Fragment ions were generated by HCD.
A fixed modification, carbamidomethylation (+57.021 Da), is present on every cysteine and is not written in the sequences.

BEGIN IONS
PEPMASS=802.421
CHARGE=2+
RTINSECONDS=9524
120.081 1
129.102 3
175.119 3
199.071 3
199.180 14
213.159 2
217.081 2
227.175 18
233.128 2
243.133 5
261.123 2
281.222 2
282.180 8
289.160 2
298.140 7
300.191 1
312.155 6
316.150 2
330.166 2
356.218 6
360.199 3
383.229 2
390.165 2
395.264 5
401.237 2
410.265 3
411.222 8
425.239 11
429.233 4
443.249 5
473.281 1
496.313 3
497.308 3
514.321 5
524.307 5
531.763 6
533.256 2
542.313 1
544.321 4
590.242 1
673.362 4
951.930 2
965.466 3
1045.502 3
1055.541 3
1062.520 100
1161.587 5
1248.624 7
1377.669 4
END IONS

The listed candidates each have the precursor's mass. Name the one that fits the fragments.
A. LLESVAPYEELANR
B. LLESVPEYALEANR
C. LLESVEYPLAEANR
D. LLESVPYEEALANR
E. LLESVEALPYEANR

D, which is LLESVPYEEALANR. For the b and y ions, the match counts are 13 for A, 14 for B, 13 for C, 16 for D and 12 for E.

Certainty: secure, 99%
Fragment annotation: 175.12 = y1; 199.07 = internal-ES-18; 199.18 = a2; 217.08 = internal-ES; 227.18 = b2; 233.13 = internal-PY-28; 243.13 = internal-LE; 261.12 = internal-PY; 289.16 = y2; 298.14 = internal-ESV-18; 312.16 = internal-LES-18; 316.15 = internal-ESV; 330.17 = internal-LES; 356.22 = b3; 360.20 = y3; 390.17 = internal-PYE; 425.24 = b4-18; 429.23 = internal-LESV; 443.25 = b4; 473.28 = y4; 514.32 = a5; 524.31 = b5-18; 531.76 = y9^2; 542.31 = b5; 544.32 = y5; 590.24 = internal-PYEEA; 673.36 = y6; 965.47 = y8; 1045.50 = y9-17; 1062.52 = y9; 1161.59 = y10; 1248.62 = y11; 1377.67 = y12